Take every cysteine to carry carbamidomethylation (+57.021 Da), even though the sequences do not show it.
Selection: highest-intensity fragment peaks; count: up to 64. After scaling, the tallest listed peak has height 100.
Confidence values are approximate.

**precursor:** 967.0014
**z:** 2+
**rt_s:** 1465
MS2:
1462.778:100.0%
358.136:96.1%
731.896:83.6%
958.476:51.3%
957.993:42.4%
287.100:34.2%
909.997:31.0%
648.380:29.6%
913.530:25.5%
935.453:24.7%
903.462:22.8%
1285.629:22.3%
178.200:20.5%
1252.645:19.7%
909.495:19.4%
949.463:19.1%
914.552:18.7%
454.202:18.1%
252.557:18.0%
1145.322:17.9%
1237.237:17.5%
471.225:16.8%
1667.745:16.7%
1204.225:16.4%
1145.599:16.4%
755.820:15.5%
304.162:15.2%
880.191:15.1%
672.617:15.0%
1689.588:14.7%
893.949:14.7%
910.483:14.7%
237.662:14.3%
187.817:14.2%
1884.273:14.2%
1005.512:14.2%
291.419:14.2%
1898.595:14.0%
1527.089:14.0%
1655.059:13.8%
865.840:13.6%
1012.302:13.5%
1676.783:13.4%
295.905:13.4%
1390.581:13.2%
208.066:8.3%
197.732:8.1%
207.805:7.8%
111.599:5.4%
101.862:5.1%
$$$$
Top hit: DGNAIPLSHDHKPYQLK
Match confidence: near certain, 99%
PTMs: none; Molecular formula: C86H133N25O26; Monoisotopic mass: 1931.9854 Da; Error: +1.5 ppm; Backbone bonds with an ion: 8 of 16; Neutral mass: 1931.988 Da
Peak identities: 648.380 y5 | 913.530 y7 | 1252.645 y10 | 1462.778 y12 | 731.896 y12++ | 909.495 y16++ | 287.100 b3 | 358.136 b4 | 471.225 b5 | 1285.629 b12 | 893.949 b16++ | 454.202 b5-NH3 | 957.993 precursor-H2O++ | 958.476 precursor-NH3++ | 909.997 y16++ iso1

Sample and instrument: The sample: run type: standard. The technique used to fragment the peptides was HCD. Material: synthetic peptides.